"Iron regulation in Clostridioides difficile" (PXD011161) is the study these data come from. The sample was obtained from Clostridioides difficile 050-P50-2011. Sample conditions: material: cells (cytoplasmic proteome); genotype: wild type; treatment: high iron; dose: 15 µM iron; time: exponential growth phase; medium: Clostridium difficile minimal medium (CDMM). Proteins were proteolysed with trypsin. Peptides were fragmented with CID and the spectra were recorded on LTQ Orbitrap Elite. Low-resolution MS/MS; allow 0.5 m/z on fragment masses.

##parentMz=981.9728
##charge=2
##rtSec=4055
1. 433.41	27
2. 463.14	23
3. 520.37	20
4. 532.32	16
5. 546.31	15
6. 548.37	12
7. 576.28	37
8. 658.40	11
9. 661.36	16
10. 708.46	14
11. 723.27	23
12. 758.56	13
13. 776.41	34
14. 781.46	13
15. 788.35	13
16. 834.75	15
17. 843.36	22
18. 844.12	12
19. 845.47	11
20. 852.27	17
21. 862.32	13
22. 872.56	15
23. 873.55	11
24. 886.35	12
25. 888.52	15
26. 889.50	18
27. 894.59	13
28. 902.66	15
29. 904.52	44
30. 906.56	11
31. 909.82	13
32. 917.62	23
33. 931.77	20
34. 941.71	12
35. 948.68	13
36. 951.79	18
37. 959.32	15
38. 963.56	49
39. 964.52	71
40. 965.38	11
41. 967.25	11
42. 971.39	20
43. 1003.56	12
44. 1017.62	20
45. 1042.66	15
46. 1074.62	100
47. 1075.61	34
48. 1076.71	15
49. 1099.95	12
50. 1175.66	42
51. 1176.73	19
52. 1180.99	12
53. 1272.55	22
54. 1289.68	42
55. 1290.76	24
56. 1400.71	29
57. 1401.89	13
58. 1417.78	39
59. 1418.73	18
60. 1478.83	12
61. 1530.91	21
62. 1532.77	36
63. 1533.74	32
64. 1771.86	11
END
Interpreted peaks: 433.41 (y3+), 532.32 (y4+), 546.31 (b5+), 661.36 (y5+), 776.41 (y6+), 788.35 (b7+), 852.27 (y15++), 872.56 (b8-NH3+), 889.50 (b8+), 904.52 (y7+), 1017.62 (y8+), 1042.66 (b10-NH3+), 1074.62 (y9+), 1075.61 (y9+ 13C), 1175.66 (y10+), 1176.73 (y10+ 13C), 1289.68 (y11+), 1290.76 (y11+ 13C), 1400.71 (y12-NH3+), 1401.89 (y12-NH3+ 13C), 1417.78 (y12+), 1418.73 (y12+ 13C), 1530.91 (b14+), 1532.77 (y13+), 1533.74 (y13+ 13C), 1771.86 (b16-NH3+)
Top candidate: LFGLDQNTGLQDEVEER - near certain
Modifications: none
Precursor error: -1.0 ppm
Explained intensity: 51%
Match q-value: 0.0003